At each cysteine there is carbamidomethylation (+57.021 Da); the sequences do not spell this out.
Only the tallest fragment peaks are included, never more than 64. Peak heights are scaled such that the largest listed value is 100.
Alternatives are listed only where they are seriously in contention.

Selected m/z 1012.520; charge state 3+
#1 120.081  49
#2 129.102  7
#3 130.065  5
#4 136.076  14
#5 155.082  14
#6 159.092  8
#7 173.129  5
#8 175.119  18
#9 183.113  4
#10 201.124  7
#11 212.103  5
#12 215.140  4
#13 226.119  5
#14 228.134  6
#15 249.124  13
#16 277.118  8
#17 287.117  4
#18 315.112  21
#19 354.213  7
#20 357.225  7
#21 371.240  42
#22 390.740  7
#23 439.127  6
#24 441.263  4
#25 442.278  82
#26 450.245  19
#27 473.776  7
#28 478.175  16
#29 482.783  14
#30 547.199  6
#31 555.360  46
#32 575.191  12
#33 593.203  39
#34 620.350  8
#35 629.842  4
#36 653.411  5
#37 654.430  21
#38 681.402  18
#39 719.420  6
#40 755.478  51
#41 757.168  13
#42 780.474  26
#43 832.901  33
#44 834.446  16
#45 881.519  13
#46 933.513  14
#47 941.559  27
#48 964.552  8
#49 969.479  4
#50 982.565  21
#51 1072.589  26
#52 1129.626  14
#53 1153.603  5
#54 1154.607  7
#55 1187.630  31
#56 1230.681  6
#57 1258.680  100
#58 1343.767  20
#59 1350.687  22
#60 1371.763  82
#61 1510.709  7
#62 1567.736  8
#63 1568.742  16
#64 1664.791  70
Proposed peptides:
1. SIRPQVVTTFELPGCYDMWTVIAPVR (confident)
Modifications: only the fixed ones; Formula: C138H215N35O38S2; Share of listed intensity explained: 87%; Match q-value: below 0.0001; From protein: Cleavage and polyadenylation specificity factor subunit 1 (CPSF1, Q10570); Residues: 518-543; Protein's organism: Homo sapiens; Measured neutral mass: 3034.538 Da; Order not fixed by the main ion series: S1-I2, P4-V6, P24-V25
Identified fragments:
#1 120.081  49 imm F
#2 129.102  7 ?
#3 130.065  5 ?
#4 136.076  14 imm Y
#5 155.082  14 internal PG
#6 159.092  8 imm W
#7 173.129  5 a2
#8 175.119  18 y1
#9 183.113  4 b2-H2O
#10 201.124  7 b2
#11 212.103  5 ?
#12 215.140  4 ?
#13 226.119  5 internal PQ
#14 228.134  6 internal QV
#15 249.124  13 internal TF
#16 277.118  8 internal FE
#17 287.117  4 ?
#18 315.112  21 internal PGC
#19 354.213  7 y3-NH3
#20 357.225  7 b3
#21 371.240  42 y3
#22 390.740  7 b7^2
#23 439.127  6 internal CYD
#24 441.263  4 b8^2
#25 442.278  82 y4
#26 450.245  19 ?
#27 473.776  7 ?
#28 478.175  16 internal PGCY
#29 482.783  14 b9-H2O^2
#30 547.199  6 ?
#31 555.360  46 y5
#32 575.191  12 ?
#33 593.203  39 internal PGCYD
#34 620.350  8 ?
#35 629.842  4 b11^2
#36 653.411  5 a6
#37 654.430  21 y6
#38 681.402  18 b6
#39 719.420  6 ?
#40 755.478  51 y7
#41 757.168  13 ?
#42 780.474  26 b7
#43 832.901  33 y14^2
#44 834.446  16 ?
#45 881.519  13 b8
#46 933.513  14 ?
#47 941.559  27 y8
#48 964.552  8 b9-H2O
#49 969.479  4 ?
#50 982.565  21 b9
#51 1072.589  26 y9
#52 1129.626  14 b10
#53 1153.603  5 ?
#54 1154.607  7 ?
#55 1187.630  31 y10
#56 1230.681  6 a11
#57 1258.680  100 b11
#58 1343.767  20 a12
#59 1350.687  22 y11
#60 1371.763  82 b12
#61 1510.709  7 y12
#62 1567.736  8 y13
#63 1568.742  16 ?
#64 1664.791  70 y14

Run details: The sample: material: SDS-PAGE gel band of immunoprecipitate; treatment: immunoprecipitation with monoclonal antibody; extract: antibody pull-down, in-gel digest. Protease for the digest: trypsin. Fragmentation type: HCD.